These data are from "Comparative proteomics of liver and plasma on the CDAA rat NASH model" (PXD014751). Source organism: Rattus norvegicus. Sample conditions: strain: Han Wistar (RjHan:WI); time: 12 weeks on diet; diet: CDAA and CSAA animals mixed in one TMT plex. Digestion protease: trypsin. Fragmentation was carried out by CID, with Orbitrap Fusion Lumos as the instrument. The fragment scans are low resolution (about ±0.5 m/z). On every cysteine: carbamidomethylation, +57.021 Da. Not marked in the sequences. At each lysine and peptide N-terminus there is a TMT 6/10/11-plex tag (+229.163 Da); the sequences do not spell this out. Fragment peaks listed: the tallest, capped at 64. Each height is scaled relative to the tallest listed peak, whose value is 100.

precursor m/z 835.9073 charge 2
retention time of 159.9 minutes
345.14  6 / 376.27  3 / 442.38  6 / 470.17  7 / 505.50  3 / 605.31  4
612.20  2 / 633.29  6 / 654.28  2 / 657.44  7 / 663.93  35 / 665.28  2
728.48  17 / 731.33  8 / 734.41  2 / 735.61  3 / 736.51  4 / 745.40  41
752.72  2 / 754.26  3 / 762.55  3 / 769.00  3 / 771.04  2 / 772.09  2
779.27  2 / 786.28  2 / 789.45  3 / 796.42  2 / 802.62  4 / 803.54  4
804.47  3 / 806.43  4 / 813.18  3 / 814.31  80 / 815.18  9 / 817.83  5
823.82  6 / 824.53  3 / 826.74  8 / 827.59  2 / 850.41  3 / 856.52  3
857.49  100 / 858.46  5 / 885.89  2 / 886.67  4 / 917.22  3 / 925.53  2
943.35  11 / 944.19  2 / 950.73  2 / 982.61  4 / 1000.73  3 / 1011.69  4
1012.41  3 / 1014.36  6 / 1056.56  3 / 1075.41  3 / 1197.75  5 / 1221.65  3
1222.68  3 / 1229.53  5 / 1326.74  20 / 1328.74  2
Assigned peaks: y2 at 345.14 | y6 at 814.31 | y7 at 943.35 | y8 at 1014.36 | y11 at 1229.53 | b2 at 442.38 | b5 at 657.44 | b6 at 728.48 | b7 at 857.49 | b10 at 1197.75 | b11 at 1326.74 | y6-H2O at 796.42 | y6 isotope at 815.18 | b7 isotope at 858.46 | y7 isotope at 944.19
Candidate: IVSGAAEPDQEYY
ID confidence: almost certain, 99%
Modified residues: only the fixed ones; Chemical formula: C72[13C]4H112N15[15N]O26; Mass error: -2.3 ppm; Explained intensity: 55%; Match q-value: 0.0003; Source protein: Complement factor H (Cfh, Q91YB6); Measured neutral mass: 1669.800 Da; Cleavage: one end was not made by the enzyme; Order not fixed by the main ion series: I1-V2, S3-A5, P8-Q10